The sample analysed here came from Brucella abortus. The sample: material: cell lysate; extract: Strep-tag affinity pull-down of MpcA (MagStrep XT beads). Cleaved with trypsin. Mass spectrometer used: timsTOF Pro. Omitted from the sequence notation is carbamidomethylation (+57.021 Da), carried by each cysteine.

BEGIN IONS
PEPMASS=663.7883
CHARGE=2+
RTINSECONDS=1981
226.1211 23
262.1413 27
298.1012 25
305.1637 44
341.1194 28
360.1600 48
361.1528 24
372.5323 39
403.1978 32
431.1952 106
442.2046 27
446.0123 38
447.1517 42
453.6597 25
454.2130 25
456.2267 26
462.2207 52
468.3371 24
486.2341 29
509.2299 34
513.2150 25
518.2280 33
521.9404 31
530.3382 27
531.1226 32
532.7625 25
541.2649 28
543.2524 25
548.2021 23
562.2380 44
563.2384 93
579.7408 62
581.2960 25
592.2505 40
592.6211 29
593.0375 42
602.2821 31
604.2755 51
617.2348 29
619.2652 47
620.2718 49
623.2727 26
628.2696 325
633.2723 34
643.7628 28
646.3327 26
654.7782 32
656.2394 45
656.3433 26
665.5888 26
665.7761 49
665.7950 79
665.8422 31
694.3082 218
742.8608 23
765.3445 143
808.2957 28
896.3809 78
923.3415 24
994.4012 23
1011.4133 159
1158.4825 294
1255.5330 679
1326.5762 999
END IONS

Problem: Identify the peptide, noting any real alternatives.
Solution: APFDMATMEADK
Chance of being right: 99%

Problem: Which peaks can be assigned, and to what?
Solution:
ion	m/z
y2	262.1413
a4	403.1978
b4	431.1952
int(MEAD)	447.1517
y4	462.2207
b5	562.2380
y10^2+	579.7408
y11-H2O^2+	619.2652
y11^2+	628.2696
b6	633.2723
p-H2O^2+	654.7782
y6	694.3082
y7	765.3445
y8	896.3809
b9	994.4012
y9	1011.4133
y10	1158.4825
y11	1255.5330
p	1326.5762